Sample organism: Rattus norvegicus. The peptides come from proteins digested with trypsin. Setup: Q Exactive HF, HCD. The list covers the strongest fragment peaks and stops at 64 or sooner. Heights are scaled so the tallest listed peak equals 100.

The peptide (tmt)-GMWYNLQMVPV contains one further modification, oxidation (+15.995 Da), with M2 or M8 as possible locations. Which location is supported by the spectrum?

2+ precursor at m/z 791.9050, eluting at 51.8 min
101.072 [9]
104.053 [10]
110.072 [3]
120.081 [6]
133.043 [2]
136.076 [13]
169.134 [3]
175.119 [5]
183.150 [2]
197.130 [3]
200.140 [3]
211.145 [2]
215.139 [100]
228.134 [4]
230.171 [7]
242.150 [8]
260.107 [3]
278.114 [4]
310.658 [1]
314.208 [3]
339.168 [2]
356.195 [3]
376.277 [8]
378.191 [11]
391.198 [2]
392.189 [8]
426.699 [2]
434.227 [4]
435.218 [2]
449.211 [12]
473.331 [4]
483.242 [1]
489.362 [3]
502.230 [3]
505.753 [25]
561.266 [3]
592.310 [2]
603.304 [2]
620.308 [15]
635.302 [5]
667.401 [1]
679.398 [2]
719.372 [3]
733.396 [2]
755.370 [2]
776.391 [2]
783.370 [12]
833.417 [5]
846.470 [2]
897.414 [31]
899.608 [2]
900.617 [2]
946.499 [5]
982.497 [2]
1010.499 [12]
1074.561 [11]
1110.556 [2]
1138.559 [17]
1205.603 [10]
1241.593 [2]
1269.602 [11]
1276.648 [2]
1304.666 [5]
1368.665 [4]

For b3 at 620.308, b5 at 897.414 and b7 at 1138.559, M2 gives a match and placement on M8 gives none. So it is M2: (tmt)-GM(ox)WYNLQMVPV.

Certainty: 0.98
Ions assigned: 101.07: imm(Q), 104.05: imm(M), 136.08: imm(Y), 197.13: y2-H2O, 200.14: int NL-CO, 215.14: y2, 228.13: int NL, 230.17: tag ion, 242.15: int LQ, 260.11: int QM, 278.11: int YN, 314.21: y3, 356.20: int NLQ, 391.20: int YNL, 434.23: b2, 592.31: a3, 620.31: b3, 719.37: b4-CH4SO, 783.37: b4, 833.42: b5-CH4SO, 897.41: b5, 946.50: b6-CH4SO, 982.50: a6, 1010.50: b6, 1074.56: b7-CH4SO, 1110.56: a7, 1138.56: b7, 1205.60: b8-CH4SO, 1269.60: b8, 1304.67: b9-CH4SO, 1368.67: b9